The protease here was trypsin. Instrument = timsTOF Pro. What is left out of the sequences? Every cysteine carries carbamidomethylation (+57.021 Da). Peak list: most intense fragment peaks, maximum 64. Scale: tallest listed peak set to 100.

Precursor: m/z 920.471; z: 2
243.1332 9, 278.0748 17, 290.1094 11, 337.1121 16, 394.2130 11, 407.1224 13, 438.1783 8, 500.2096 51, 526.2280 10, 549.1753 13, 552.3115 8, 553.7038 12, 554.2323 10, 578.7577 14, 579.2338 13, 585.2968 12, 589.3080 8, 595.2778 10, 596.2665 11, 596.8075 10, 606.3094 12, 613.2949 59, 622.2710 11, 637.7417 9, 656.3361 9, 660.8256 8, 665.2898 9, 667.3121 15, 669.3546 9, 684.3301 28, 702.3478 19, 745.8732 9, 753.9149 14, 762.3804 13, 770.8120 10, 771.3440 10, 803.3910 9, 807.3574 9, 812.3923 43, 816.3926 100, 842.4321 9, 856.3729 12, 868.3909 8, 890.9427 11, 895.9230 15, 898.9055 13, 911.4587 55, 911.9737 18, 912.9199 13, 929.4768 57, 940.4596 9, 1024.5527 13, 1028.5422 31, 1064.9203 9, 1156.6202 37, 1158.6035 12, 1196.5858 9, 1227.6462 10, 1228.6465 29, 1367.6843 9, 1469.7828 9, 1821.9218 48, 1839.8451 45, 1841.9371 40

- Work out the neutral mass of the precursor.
  Multiplying (m/z − 1.00728) by 2 gives a neutral mass of 1838.927 Da.

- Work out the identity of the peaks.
  int. EL at 243.1332, b4+ at 500.2096, a5+ at 585.2968, b5-H2O+ at 595.2778, b5-NH3+ at 596.2665, b5+ at 613.2949, a6+ at 656.3361, b6-NH3+ at 667.3121, b6+ at 684.3301, y6+ at 702.3478, b7+ at 812.3923, y7+ at 816.3926, b8+ at 911.4587, precursor-NH3++ at 911.9737, y8+ at 929.4768, b9+ at 1024.5527, y9+ at 1028.5422, y10+ at 1156.6202, y11+ at 1227.6462, y13+ at 1469.7828

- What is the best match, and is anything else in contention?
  {"NQQELAQVLNNNDLAR": "99%"}

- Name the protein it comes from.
  Myeloid-specific peroxidase (mpx, A0A8D0ABQ1, Sander lucioperca), residues 600 to 615.